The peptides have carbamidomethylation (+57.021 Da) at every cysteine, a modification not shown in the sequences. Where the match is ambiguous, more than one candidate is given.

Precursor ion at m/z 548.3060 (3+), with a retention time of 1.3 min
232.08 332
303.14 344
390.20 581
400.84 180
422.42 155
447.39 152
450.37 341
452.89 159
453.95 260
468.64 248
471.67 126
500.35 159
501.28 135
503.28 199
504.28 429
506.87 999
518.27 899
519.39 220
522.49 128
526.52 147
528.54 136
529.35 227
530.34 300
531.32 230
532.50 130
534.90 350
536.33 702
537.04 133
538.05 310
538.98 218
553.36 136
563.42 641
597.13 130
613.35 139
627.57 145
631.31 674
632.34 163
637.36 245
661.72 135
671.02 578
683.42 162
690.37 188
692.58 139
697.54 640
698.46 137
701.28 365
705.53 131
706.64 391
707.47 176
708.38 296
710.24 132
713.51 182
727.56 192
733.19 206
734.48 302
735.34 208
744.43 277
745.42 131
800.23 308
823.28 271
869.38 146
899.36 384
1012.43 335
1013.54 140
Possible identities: {"TEATQGIVVILQSAGR": "99%"}
Molecular formula: C70H123N21O24
Calculated monoisotopic mass: 1641.9050 Da
Share of listed intensity explained: 53%
Residues the ladder does not order: T1-G6, G15-R16
Peak annotations: b10++ at 506.87, y5 at 518.27, y6 at 631.31, b11++ at 563.42, b14-H2O++ at 697.54, y4 at 390.20, b13++ at 671.02, b14++ or y14++ at 706.64, b9 at 899.36, b7 at 701.28, y3 at 303.14, b9++ at 450.37, b10 at 1012.43, y2 at 232.08, b8 at 800.23, y7 at 744.43, y5 isotope at 519.39, b8++ at 400.84, y6 isotope at 632.34, y8++ at 422.42, b12++ at 627.57, b10 isotope at 1013.54, y10++ at 528.54, y7 isotope at 745.42, y9++ at 471.67

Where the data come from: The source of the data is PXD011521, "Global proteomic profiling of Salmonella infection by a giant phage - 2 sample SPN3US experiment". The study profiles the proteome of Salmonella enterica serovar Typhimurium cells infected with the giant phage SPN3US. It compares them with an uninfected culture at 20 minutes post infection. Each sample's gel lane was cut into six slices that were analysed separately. Digestion of the proteins employed trypsin. Mass spectrometer used: LTQ Orbitrap Velos. Fragments were measured at unit resolution, so match them within 0.5 m/z.